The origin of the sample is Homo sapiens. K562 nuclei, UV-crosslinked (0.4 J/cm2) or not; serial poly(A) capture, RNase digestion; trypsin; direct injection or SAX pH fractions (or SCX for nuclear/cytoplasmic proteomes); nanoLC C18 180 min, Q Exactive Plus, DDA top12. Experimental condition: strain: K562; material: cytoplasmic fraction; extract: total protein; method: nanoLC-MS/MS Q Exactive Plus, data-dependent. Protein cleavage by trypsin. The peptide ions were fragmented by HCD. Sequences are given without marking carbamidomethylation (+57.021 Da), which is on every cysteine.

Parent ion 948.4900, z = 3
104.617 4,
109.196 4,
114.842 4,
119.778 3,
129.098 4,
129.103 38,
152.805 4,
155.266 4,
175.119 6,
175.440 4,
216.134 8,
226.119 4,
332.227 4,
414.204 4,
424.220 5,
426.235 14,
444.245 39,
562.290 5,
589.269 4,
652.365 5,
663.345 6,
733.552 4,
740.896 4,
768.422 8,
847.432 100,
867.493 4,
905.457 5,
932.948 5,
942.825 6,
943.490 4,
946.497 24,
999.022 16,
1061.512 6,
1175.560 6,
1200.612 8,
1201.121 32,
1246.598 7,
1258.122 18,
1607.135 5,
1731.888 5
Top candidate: LSKDPNIVIAKMDATANDVPSPYEVR (strong, 90%)
Precursor error: -1.9 ppm | Matched intensity: 64% | Bonds covered: 11 of 25 | Source protein: Protein disulfide-isomerase A3 (PDIA3, P30101) | Taxon: Homo sapiens | Observed mass: 2842.448 Da
Annotated peaks: 175.119 -> y1, 216.134 -> int. SK, 424.220 -> y7²⁺, 426.235 -> b4-H2O, 444.245 -> b4, 663.345 -> y5, 768.422 -> b7, 847.432 -> y7, 867.493 -> b8, 942.825 -> precursor-NH3³⁺, 946.497 -> y8, 999.022 -> b19²⁺, 1061.512 -> y9, 1175.560 -> y10, 1200.612 -> y22²⁺, 1246.598 -> y11, 1258.122 -> y23²⁺